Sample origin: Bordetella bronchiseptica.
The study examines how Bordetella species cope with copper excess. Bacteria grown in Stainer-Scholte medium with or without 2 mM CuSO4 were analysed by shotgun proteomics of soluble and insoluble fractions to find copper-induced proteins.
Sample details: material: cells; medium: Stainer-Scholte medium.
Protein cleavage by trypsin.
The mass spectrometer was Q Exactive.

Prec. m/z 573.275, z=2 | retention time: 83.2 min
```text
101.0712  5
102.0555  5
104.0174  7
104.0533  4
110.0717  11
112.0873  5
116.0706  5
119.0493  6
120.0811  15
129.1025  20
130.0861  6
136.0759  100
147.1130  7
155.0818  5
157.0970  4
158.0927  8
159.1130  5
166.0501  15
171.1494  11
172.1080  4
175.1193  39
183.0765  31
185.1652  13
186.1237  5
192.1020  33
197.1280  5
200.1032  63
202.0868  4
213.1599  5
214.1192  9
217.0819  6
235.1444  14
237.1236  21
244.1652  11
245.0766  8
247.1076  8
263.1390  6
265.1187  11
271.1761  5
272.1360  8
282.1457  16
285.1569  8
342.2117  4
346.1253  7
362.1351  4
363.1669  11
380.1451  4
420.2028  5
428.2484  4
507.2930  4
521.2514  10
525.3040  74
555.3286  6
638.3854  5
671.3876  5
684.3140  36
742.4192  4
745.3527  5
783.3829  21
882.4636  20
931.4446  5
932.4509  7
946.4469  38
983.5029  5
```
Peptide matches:
* AQYVYTMNR - 0.99
Mods: none; Theoretical neutral mass: 1144.5335 Da; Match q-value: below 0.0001; Source protein: Energy-dependent translational throttle protein EttA (ettA, A0ABR4RAQ5); Position in protein: 2-10; Taxon: Bordetella bronchiseptica; Precursor neutral mass: 1144.535 Da; Order taken from the database: A1-Q2, M7-N8
What each peak is:
175.1193 → y1
420.2028 → y3
521.2514 → y4
684.3140 → y5
783.3829 → y6
946.4469 → y7
200.1032 → b2
363.1669 → b3
158.0927 → y1-NH3
272.1360 → y2-NH3
183.0765 → b2-NH3
172.1080 → a2
235.1444 → int. YV-CO
237.1236 → int. YT-CO
247.1076 → int. YT-H2O
263.1390 → int. YV
265.1187 → int. YT
101.0712 → immonium Q
104.0533 → immonium M
112.0873 → immonium R-NH3
136.0759 → immonium Y